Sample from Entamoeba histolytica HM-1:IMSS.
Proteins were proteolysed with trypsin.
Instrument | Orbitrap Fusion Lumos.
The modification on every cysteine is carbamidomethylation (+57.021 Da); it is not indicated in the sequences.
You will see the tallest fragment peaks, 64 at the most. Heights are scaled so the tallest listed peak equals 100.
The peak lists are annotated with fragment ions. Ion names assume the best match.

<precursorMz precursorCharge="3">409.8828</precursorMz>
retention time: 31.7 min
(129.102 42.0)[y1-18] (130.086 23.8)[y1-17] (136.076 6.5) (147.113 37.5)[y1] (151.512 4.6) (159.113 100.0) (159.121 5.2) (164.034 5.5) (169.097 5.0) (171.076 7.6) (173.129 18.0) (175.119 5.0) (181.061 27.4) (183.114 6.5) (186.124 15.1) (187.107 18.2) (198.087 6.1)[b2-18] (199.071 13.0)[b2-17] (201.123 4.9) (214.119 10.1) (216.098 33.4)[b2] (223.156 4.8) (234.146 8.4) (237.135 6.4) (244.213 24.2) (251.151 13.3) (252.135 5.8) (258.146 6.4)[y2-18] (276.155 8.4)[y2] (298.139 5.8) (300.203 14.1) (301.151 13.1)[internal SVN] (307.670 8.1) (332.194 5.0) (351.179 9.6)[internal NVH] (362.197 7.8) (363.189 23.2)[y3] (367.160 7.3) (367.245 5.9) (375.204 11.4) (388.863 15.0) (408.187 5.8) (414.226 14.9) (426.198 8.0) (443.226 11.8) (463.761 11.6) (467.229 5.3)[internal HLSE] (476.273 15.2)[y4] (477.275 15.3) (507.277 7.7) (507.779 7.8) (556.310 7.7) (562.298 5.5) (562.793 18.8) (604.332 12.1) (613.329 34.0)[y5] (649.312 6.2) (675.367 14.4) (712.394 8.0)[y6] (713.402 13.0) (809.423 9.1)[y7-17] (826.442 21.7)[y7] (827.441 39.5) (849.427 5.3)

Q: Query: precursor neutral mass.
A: Neutral mass: 1226.627 Da; formula: (m/z − 1.00728) × 3.

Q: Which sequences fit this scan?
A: SQSVNVHLSEK - 99%